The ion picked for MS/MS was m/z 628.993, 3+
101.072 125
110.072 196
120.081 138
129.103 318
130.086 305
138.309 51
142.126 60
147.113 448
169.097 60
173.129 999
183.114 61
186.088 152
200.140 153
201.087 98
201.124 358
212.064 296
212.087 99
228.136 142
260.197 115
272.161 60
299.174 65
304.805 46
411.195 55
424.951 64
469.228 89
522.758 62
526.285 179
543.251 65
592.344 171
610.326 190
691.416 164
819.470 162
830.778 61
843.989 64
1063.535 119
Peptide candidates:
1) M(ox)KHLPAQDEQVFNAIK [very strong, 99%]
Matched intensity: 44%
Bond coverage: 8 of 15
Source protein: Serine hydroxymethyltransferase (glyA, P39148)
Peak assignments: 101.072 (Imm-Q), 110.072 (Imm-H), 120.081 (Imm-F), 129.103 (y1-H2O), 130.086 (y1-NH3), 147.113 (y1), 260.197 (y2), 469.228 (b8++), 526.285 (b4), 592.344 (y5), 691.416 (y6), 819.470 (y7), 1063.535 (y9)

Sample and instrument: Species: Bacillus subtilis subsp. subtilis str. 168. Recorded for this sample: strain: 168. Protein cleavage by trypsin. Mass spectrometer: Q Exactive.